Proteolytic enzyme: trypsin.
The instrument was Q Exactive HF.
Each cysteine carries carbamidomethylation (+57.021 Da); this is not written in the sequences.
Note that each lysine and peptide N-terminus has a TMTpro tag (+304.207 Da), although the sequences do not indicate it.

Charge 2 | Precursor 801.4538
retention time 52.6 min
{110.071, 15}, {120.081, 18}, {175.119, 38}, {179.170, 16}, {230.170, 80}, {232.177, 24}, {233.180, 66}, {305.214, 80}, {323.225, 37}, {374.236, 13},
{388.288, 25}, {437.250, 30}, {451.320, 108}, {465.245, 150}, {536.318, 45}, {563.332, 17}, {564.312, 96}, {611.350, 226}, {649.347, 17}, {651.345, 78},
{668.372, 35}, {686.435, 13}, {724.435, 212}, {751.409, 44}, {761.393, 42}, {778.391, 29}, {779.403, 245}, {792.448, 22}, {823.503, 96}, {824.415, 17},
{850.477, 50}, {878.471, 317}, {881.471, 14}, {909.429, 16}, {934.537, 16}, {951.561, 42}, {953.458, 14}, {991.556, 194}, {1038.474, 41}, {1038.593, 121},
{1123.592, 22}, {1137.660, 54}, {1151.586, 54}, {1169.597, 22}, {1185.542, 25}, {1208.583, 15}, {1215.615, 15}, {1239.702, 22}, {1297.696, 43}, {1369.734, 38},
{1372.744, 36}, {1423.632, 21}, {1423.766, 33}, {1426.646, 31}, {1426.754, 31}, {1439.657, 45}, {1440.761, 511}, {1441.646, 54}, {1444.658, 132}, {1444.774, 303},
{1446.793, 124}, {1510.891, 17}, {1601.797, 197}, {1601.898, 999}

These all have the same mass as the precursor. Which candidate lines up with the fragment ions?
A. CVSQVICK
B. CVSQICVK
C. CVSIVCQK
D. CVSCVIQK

The answer is A.

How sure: 0.99
Fragment ions: {"305.214": "whole tag", "437.250": "a1", "451.320": "y1", "465.245": "b1", "536.318": "a2", "564.312": "b2", "611.350": "y2", "651.345": "b3", "724.435": "y3", "751.409": "a4", "761.393": "b4-H2O", "779.403": "b4", "792.448": "precursor-H2O^2+", "823.503": "y4", "850.477": "a5", "878.471": "b5", "934.537": "y5-NH3", "951.561": "y5", "991.556": "b6", "1038.593": "y6", "1123.592": "a7", "1137.660": "y7", "1151.586": "b7", "1601.898": "precursor"}